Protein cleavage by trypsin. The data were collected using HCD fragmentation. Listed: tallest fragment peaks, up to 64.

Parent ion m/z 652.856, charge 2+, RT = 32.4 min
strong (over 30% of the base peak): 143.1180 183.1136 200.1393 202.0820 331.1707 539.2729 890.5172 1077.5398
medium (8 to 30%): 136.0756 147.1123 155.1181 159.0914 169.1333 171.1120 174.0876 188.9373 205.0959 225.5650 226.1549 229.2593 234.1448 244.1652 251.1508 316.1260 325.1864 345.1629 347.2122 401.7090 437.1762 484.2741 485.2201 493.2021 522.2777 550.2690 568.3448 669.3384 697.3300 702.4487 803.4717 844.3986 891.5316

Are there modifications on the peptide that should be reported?
None.

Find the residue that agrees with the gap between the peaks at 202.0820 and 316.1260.
Gap of 114.0440 observed, consistent with residue mass 114.0429 for asparagine (N).

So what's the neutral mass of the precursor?
1303.697 Da, obtained as 2 × (m/z − 1.00728).

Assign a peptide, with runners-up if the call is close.
1. NSNVSTLSLLEK (prob. 99%)

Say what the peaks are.
147.1123,y1
174.0876,a2
202.0820,b2
316.1260,b3
702.4487,y6
803.4717,y7
890.5172,y8

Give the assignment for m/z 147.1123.
Identity of m/z 147.1123: y1 - the last residue (K), charge 1+.